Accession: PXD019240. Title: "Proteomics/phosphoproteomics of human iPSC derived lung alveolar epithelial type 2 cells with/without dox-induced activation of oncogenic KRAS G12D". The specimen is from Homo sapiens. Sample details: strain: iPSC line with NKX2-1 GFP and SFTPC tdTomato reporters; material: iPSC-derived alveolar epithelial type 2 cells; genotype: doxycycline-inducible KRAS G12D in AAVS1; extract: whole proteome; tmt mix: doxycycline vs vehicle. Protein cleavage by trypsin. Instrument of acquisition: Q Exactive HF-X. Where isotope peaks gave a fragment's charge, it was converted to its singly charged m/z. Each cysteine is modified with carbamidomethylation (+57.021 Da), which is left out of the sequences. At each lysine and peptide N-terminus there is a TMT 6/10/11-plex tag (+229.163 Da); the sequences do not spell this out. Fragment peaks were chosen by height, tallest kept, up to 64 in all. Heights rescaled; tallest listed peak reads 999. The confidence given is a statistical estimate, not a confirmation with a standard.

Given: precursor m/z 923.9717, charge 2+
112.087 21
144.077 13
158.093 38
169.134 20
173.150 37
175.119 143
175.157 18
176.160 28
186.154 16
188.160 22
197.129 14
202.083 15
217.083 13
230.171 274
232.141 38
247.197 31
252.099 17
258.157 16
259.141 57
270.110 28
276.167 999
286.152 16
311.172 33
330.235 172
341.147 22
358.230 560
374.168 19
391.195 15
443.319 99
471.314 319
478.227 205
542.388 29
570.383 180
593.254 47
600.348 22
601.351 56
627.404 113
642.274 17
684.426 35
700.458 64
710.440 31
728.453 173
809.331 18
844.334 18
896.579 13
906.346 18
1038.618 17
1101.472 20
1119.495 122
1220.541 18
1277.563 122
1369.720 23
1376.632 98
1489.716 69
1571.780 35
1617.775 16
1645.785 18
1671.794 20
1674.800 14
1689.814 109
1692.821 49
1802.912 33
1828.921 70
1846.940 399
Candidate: QIVGTPVNSEDSDTR
How sure: 0.99
Mods: only the fixed ones
Precursor mass error: +0.9 ppm
Explained intensity: 86%
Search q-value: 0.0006
From protein: Deoxynucleotidyltransferase terminal-interacting protein 2 (DNTTIP2, Q5QJE6)
Protein's organism: Homo sapiens
Observed mass: 1845.929 Da
Peak annotations: R-NH3 immonium 112.087; y1-NH3 158.093; internal-PV-CO 169.134; y1 175.119; internal-PV 197.129; internal-NS 202.083; internal-SE 217.083; whole tag 230.171; y2-H2O 258.157; y2-NH3 259.141; y2 276.167; internal-PVN 311.172; a1 330.235; b1 358.230; y3-NH3 374.168; y3 391.195; a2 443.319; b2 471.314; y4 478.227; a3 542.388; b3 570.383; y5 593.254; b4 627.404; internal-PVNSED 642.274; a5 700.458; b5-H2O 710.440; b5 728.453; y7 809.331; y8-NH3 906.346; b8 1038.618; y10 1119.495; y11 1220.541; y12 1277.563; b11 1369.720; y13 1376.632; y14 1489.716; b13 1571.780; parent 1846.940